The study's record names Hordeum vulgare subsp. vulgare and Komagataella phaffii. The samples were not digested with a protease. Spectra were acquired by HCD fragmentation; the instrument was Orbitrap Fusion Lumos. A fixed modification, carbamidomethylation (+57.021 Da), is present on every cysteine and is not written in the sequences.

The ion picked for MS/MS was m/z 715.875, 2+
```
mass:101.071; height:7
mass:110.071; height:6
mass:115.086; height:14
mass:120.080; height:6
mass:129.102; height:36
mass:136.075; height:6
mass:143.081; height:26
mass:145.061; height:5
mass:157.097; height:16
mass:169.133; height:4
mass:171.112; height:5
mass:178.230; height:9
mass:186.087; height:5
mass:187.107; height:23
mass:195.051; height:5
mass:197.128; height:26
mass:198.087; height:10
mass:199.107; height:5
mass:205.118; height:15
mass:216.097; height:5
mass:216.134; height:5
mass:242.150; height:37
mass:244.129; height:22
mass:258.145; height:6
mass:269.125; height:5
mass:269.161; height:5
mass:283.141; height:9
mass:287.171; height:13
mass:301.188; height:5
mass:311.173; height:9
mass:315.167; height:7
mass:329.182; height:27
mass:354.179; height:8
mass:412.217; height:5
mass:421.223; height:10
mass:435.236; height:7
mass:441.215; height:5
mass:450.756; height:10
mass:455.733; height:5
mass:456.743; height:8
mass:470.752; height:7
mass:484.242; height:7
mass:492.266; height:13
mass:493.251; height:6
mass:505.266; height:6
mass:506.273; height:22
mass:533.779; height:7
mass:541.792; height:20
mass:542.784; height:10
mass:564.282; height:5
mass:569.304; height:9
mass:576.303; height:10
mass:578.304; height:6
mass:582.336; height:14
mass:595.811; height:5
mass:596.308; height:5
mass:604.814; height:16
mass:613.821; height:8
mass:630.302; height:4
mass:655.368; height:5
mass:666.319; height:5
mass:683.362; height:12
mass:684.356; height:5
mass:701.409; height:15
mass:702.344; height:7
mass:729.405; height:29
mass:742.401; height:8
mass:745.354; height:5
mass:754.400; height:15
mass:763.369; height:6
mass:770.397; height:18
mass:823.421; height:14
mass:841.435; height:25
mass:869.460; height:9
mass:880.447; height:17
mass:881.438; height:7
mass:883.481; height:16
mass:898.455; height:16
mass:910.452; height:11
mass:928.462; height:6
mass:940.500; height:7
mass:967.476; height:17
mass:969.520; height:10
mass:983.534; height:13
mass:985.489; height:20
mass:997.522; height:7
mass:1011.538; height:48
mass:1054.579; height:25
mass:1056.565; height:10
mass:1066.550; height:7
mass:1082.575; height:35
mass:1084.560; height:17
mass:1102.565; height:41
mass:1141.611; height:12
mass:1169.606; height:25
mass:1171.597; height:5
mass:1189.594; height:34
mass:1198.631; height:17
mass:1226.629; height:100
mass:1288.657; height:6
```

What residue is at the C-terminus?
S (serine).

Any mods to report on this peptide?
No.

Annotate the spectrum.
205.118	y2 +VS
702.344	y8
1102.565	y11 +PRF
1189.594	y12 +S
1288.657	y13 +V
143.081	b2 +AA
242.150	b3 +V
329.182	b4 +S
582.336	b6 +PR
729.405	b7 +F
883.481	b9 +PG
1011.538	b10 +Q
506.273	b10^2+
1082.575	b11 +A
541.792	b11^2+
1169.606	b12 +S
1226.629	b13 +G
613.821	b13^2+
187.107	y2-18
244.129	y3-18
1084.560	y11-18
542.784	y11-18^2+
1171.597	y12-18
311.173	b4-18
576.303	b12-18^2+
604.814	b13-18^2+
115.086	a2
301.188	a4
701.409	a7
1054.579	a11
1141.611	a12
1198.631	a13
129.102	internal GV-28
145.061	internal SG
157.097	internal GV
171.112	internal AV
186.087	internal GQ
198.087	internal ASG-18
216.097	internal ASG
258.145	internal AVS
283.141	internal PGQ
315.167	internal ASGV
354.179	internal PGQA
683.362	internal PRFPGQ
101.071	imm Q
120.080	imm F

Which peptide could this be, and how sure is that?
AAVSPRFPGQASGVS
Confidence: 99%

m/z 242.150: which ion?
The ion observed at m/z 242.150 is b3. It represents the first 3 residues (AAV), charge 1+.

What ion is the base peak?
m/z 1226.629 is assigned as b13, that is, the first 13 residues (AAVSPRFPGQASG), charge 1+.

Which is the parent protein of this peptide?
Predicted protein (LOC123424850, F2EG53, Hordeum vulgare), residues 63 to 77.